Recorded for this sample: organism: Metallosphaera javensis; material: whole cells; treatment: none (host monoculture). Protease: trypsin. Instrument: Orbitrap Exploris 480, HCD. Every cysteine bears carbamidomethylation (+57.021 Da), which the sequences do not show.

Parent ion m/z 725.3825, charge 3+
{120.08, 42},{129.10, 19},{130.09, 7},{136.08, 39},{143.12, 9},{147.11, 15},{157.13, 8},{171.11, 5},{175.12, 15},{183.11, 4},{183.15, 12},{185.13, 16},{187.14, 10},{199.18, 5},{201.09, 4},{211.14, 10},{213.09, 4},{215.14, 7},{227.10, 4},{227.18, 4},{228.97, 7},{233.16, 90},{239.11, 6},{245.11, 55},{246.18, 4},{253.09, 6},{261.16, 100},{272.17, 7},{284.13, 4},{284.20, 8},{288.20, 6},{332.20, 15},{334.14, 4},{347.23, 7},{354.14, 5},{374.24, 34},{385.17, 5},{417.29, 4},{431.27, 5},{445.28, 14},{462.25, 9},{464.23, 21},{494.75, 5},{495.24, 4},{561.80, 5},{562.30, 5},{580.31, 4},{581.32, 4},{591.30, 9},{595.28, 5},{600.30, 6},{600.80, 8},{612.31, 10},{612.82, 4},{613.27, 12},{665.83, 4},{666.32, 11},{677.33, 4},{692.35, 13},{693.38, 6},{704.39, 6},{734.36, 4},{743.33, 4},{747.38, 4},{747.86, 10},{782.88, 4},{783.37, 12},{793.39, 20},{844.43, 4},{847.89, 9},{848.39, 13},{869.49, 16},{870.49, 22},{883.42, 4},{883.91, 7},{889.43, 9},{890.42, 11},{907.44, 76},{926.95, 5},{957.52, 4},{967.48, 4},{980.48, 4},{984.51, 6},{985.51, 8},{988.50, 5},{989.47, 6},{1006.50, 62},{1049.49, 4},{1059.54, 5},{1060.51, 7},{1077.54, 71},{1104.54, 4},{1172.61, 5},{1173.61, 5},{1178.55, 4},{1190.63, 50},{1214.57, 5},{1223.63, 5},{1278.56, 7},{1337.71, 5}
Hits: unassigned